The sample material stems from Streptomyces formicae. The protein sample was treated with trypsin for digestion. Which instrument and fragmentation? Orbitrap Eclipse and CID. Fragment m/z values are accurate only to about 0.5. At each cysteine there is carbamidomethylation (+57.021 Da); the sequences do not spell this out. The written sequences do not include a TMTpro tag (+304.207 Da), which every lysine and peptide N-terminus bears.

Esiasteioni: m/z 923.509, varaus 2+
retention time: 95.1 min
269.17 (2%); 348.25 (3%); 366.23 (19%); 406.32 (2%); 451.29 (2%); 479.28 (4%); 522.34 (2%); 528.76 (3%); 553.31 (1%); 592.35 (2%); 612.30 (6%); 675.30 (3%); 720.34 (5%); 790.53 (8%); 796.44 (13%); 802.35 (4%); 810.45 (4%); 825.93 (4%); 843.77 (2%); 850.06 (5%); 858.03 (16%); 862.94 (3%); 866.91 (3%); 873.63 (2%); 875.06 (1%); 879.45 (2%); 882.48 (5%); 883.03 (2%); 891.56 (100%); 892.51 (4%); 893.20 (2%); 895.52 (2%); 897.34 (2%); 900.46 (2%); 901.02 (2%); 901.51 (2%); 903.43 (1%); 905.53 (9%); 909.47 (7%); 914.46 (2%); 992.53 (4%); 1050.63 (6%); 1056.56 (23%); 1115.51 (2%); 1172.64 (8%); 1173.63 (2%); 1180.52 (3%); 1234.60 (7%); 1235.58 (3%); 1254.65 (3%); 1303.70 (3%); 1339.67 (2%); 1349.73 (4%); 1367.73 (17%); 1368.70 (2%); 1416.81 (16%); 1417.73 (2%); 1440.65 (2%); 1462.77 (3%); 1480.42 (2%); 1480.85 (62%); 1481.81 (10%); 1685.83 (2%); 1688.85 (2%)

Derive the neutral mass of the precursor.
From (m/z − 1.00728) × 2 we get 1845.003 Da.

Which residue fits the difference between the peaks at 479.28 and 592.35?
The spacing comes out at 113.07. That corresponds to leucine or isoleucine (L/I), residue mass 113.08.

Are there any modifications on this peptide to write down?
Yes: oxidation on M6.

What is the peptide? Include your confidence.
TFQDLM(ox)PTILPHL [near certain, 99%]

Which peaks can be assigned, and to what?
269.17 (y2), 348.25 (y3-H2O), 366.23 (y3), 406.32 (b1), 479.28 (y4), 553.31 (b2), 592.35 (y5), 790.53 (y7), 796.44 (b4), 858.03 (b12++), 891.56 (b5-H2O), 909.47 (b5), 914.46 (parent-H2O++), 1050.63 (y9), 1056.56 (b6), 1254.65 (b8), 1339.67 (a9), 1349.73 (b9-H2O), 1367.73 (b9), 1368.70 (b9 isotope), 1462.77 (b10-H2O), 1480.85 (b10), 1481.81 (b10 isotope)

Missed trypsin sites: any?
It has none.